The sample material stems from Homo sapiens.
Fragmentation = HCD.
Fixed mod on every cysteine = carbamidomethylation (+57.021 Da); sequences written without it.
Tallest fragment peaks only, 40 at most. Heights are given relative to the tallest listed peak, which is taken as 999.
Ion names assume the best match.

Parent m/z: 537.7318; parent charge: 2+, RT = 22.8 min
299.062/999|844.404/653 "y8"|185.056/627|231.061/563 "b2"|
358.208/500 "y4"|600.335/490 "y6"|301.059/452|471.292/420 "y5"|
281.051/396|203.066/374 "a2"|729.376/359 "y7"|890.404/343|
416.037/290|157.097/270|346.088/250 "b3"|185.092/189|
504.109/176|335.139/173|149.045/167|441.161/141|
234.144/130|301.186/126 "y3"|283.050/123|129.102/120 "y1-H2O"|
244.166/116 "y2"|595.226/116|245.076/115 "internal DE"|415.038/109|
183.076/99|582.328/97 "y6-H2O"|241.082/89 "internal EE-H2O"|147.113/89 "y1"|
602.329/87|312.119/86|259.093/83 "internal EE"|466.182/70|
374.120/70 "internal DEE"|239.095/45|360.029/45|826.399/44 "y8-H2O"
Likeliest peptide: DDDEEIGGPK (0.99)
PTMs: none
Formula: C43H67N11O21
Monoisotopic mass: 1073.4513 Da
Precursor error: -2.1 ppm
Share of listed intensity explained: 47%
Bond coverage: 8 of 9
Protein match: N-alpha-acetyltransferase 15, NatA auxiliary subunit (NAA15, Q9BXJ9)
Position in protein: 630-639
Stretches of unproven order: none